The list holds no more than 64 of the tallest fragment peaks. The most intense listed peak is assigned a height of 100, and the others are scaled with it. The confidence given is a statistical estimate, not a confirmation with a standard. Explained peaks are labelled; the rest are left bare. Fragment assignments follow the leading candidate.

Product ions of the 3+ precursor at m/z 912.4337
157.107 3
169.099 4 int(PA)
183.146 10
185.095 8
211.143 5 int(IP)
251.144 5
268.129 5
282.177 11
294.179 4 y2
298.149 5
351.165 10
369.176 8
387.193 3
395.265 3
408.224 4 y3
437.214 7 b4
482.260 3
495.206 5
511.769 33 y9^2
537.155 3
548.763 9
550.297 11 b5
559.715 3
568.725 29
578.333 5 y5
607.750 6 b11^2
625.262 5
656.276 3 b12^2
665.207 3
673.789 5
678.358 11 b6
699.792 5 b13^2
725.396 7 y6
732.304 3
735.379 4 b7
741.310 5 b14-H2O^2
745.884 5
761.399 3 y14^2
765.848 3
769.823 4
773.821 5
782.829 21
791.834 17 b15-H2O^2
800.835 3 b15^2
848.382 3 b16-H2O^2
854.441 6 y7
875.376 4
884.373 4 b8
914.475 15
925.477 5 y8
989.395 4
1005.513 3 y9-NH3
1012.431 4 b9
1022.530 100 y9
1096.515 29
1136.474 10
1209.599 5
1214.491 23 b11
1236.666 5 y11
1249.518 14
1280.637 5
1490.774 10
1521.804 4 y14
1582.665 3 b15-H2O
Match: IHDAIQGC(mmts)QSDPSTTIPAEFGLNFK
Confidence in the match: 0.99
Mods: methylthio (MMTS) blocking on C8
Precursor error: +2.3 ppm
Intensity explained: 52%
Bonds covered: 18 of 24
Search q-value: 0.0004
Source protein: SCP domain-containing protein (HPBE_LOCUS9847, A0A183FQ65)
Protein's organism: Heligmosomoides polygyrus
Neutral mass: 2734.279 Da

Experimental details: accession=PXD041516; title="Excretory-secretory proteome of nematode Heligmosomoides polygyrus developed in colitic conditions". Sample from Heligmosomoides polygyrus bakeri. Sample conditions: material: excretory-secretory products; time: L4 stage (6 days post infection). Protease: trypsin. Mass spectrometer: LTQ Orbitrap Elite.